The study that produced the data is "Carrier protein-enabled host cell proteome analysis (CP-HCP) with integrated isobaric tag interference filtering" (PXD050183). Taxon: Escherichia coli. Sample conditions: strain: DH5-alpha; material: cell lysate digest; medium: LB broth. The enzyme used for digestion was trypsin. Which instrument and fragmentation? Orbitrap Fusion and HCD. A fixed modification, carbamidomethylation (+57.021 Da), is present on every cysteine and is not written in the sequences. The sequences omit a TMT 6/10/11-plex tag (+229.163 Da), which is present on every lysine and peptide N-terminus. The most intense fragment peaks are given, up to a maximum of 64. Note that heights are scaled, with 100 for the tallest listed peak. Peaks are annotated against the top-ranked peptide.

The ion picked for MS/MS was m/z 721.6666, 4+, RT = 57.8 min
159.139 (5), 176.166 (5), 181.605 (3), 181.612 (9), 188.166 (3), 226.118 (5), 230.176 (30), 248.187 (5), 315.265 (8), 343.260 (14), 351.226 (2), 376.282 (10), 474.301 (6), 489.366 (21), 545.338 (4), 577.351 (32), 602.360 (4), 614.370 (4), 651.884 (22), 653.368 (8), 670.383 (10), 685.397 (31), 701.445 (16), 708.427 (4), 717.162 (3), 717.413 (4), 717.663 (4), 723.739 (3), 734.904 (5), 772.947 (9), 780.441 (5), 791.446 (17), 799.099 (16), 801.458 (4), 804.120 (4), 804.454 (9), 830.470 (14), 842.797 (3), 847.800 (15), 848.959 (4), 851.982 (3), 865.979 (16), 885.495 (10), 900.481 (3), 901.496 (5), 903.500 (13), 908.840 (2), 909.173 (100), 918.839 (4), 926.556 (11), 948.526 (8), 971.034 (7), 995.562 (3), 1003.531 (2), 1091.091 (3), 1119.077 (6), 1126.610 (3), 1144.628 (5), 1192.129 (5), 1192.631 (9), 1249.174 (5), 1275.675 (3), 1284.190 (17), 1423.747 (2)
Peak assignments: y1 (376.282); y2 (489.366); y4 (701.445); y4++ (351.226); y6 (926.556); y8++ (577.351); y10++ (670.383); y11++ (734.904); y12++ (791.446); y13++ (848.959); y14+++ (685.397); y15+++ (723.739); y17+++ (780.441); y18+++ (804.120); y19+++ (847.800); b1 (343.260); b2 (474.301); b3 (545.338); b4 (602.360); b6 (830.470); b8++ (651.884); b9++ (708.427); b10++ (772.947); b11++ (801.458); b12++ (865.979); b13++ (901.496); b14+++ (653.368); b18+++ (799.099); b14-NH3++ (971.034); a1 (315.265); precursor-H2O++++ (717.162); precursor-NH3++++ (717.413); int. PQ (226.118); precursor-NH3++++ iso1 (717.663); y18+++ iso1 (804.454)
Top hit: IMAGIDKDIEGEARPQPDIK (99%)
Elemental formula: C118[13C]12H218N29[15N]3O38S; Theoretical neutral mass: 2882.6144 Da; Precursor error: +7.9 ppm; Cleavages seen: 17 of 19; Taxon: Escherichia coli; Residues the ladder does not order: P15-Q16, P17-D18